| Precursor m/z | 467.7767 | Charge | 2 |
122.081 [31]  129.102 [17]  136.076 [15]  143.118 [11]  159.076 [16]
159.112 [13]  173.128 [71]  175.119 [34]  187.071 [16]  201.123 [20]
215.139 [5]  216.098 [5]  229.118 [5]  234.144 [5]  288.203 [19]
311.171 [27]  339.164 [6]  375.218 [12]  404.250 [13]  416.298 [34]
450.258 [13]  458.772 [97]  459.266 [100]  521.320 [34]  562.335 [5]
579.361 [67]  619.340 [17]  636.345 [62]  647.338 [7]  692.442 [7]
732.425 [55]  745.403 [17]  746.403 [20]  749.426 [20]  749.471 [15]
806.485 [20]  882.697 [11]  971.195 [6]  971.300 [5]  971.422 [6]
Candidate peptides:
1. QGGIYKLR - high
Mods: none
Elemental formula: C42H71N13O11
Calculated mass: 933.5396 Da
Bonds covered: 7 of 7
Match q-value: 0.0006
Source protein: Intraflagellar transport protein 81 (SS50377_16176, V6LJI5)
Species: Spironucleus salmonicida
Neutral mass: 933.539 Da
What each peak is:
  136.076 imm(Y)
  175.119 y(1)
  288.203 y(2)
  339.164 b(4)-NH3
  416.298 y(3)
  458.772 precursor-H2O(2+)
  459.266 precursor-NH3(2+)
  562.335 y(4)-NH3
  579.361 y(4)
  692.442 y(5)
  749.471 y(6)
  806.485 y(7)

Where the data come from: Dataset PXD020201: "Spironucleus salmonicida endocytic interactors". The biological source of the sample is Spironucleus salmonicida. Digestion of the proteins employed trypsin. Which instrument? Orbitrap Fusion Lumos.